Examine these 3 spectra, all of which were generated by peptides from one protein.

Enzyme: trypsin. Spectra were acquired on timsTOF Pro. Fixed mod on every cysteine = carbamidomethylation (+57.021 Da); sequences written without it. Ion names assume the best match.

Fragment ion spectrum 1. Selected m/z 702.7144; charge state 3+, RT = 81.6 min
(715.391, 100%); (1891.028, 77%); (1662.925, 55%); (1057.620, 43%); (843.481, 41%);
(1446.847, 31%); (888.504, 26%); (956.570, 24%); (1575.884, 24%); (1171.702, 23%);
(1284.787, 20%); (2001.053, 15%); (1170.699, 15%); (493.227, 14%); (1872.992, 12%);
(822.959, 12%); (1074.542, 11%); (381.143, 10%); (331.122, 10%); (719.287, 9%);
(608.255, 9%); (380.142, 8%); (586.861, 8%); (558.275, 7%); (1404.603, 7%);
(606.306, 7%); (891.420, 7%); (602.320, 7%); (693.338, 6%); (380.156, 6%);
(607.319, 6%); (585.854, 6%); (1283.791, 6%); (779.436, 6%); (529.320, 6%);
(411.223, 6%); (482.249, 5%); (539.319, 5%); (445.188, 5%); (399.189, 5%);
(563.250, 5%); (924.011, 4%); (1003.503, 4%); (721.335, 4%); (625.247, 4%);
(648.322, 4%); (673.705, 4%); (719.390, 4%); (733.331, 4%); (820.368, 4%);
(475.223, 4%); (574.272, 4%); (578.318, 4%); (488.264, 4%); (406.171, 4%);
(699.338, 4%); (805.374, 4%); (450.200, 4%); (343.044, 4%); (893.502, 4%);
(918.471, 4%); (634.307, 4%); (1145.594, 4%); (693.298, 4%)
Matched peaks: 715.391 y6; 843.481 y7 +K; 956.570 y8 +L; 1057.620 y9 +T; 529.320 y9 2+; 1170.699 y10 +L; 585.854 y10 2+; 1283.791 y11 +I; 1446.847 y12 +Y; 1575.884 y13 +E; 1662.925 y14 +S; 888.504 y15 2+ +L; 1891.028 y16 +D; 673.705 y17 3+ +Q; 331.122 b3 +SQD; 779.436 y13-H2O 2+; 822.959 y14-H2O 2+; 2001.053 y17-H2O; 380.142 int(SEY); 493.227 int(LSEY)
First choice: SQDLSEYILTLKPACVIR
Probability: 99%

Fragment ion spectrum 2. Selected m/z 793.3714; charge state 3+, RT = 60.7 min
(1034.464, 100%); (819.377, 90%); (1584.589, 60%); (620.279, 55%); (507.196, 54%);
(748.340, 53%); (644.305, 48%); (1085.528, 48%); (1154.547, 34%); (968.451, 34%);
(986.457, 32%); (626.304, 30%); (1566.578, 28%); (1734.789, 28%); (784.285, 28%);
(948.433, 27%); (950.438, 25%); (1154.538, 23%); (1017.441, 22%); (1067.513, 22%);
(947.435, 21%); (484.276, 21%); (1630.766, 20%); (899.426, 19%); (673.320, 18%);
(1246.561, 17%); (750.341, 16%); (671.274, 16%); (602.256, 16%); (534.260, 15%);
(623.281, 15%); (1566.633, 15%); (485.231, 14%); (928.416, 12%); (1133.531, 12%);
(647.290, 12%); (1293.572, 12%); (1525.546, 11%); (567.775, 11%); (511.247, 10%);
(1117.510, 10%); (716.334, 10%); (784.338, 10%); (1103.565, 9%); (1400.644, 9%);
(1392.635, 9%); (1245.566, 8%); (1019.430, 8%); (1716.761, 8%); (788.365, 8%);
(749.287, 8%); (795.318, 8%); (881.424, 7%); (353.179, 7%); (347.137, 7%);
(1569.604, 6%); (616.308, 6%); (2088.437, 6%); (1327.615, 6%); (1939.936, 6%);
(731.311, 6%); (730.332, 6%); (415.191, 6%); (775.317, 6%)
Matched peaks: 507.196 y4; 620.279 y5 +L; 748.340 y6 +Q; 819.377 y7 +A; 947.435 y8 +Q; 1034.464 y9 +S; 1133.531 y10 +V; 1293.572 y11 +C; 647.290 y11 2+; 1392.635 y12 +V; 1734.789 y16; 484.276 b5; 644.305 b6 +C; 899.426 b9 +PGT; 986.457 b10 +S; 1085.528 b11 +V; 1245.566 b12 +C; 1630.766 b16; 730.332 y6-H2O; 731.311 y6-NH3; 1017.441 y9-NH3; 1716.761 y16-H2O; 353.179 b4-H2O; 626.304 b6-H2O; 881.424 b9-H2O; 968.451 b10-H2O; 1067.513 b11-H2O; 616.308 a6; 347.137 int(SVC); 415.191 int(SQAQ); 602.256 int(PGTSVC)
First choice: SPSVLCPGTSVCVSQAQLCDGR
Probability: 99%

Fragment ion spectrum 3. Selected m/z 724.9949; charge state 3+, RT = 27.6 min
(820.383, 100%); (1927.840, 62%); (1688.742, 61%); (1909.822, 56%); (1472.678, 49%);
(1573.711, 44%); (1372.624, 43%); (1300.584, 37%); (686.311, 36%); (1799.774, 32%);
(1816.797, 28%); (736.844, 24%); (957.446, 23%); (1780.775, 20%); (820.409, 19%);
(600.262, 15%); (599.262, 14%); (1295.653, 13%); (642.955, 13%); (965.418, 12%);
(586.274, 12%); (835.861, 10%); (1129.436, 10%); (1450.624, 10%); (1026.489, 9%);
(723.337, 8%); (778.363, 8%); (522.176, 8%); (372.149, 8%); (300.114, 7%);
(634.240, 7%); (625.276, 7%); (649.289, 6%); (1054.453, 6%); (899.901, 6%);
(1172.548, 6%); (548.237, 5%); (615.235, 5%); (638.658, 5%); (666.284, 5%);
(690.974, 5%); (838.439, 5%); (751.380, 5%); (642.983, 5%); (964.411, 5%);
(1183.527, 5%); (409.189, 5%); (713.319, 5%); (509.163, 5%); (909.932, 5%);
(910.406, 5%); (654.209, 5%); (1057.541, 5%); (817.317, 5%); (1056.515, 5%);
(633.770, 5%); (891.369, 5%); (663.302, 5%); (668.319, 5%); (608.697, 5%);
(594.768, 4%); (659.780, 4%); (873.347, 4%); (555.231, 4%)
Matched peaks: 723.337 y6; 820.383 y7 +P; 957.446 y8 +H; 1056.515 y9 +V; 586.274 y10 2+ +D; 1300.584 y11 +E; 686.311 y12 2+ +A; 1472.678 y13 +T; 736.844 y13 2+; 1573.711 y14 +T; 1688.742 y15 +D; 1816.797 y16 +Q; 600.262 b5; 1450.624 b13; 778.363 y14-H2O 2+; 835.861 y15-H2O 2+; 1799.774 y16-NH3; 899.901 y16-H2O 2+; 1927.840 y17-NH3; 964.411 y17-NH3 2+; 372.149 int(QQD)
First choice: EVQQDTTAEDVHPTDVTCK
Probability: 99%

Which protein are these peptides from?
Low-density lipoprotein receptor-related protein 2 isoform X1 (si:dkey-88l16.3, A0A9R0A8Y0, Cyprinus carpio).